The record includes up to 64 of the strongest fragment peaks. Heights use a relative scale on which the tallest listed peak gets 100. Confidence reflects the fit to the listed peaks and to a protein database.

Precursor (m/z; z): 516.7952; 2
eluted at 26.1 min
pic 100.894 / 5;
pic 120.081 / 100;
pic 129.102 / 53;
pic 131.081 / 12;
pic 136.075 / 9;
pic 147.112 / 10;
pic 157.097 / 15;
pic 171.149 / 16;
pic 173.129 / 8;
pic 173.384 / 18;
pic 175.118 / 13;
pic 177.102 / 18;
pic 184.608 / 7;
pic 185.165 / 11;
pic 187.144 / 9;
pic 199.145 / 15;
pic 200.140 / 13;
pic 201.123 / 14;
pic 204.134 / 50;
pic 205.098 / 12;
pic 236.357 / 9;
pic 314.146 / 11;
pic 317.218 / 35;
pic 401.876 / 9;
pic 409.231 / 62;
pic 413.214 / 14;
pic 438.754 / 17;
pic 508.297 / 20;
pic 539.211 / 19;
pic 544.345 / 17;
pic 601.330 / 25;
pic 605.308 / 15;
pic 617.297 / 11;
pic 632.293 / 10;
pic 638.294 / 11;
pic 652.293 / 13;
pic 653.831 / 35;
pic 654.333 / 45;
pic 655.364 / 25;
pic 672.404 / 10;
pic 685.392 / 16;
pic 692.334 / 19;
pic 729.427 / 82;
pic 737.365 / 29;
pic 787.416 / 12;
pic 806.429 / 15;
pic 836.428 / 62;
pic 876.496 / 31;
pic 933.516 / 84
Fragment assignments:
F immonium: 120.08
a2: 129.10
y1: 147.11
b2: 157.10
int. GF-CO: 177.10
y2: 204.13
int. GF: 205.10
int. GQQ: 314.15
y3: 317.22
int. GQQV: 413.21
y8++: 438.75
y5: 544.35
b6: 617.30
y6: 672.40
y7: 729.43
y8: 876.50
y9: 933.52
Best hit: VGFGQQVIGK
Match confidence: almost certain, 99%
Mods: none | Formula: C47H77N13O13 | Matched intensity: 49% | Taxon: Ferrimicrobium acidiphilum | Order not shown by the fragments: none

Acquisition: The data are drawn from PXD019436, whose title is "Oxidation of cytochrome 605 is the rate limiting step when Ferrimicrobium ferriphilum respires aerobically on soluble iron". Organism(s): Ferrimicrobium acidiphilum DSM 19497. Recorded for this sample: strain: DSM 19497; material: cells. Proteins were digested with trypsin. Which instrument and fragmentation? Orbitrap Fusion and HCD.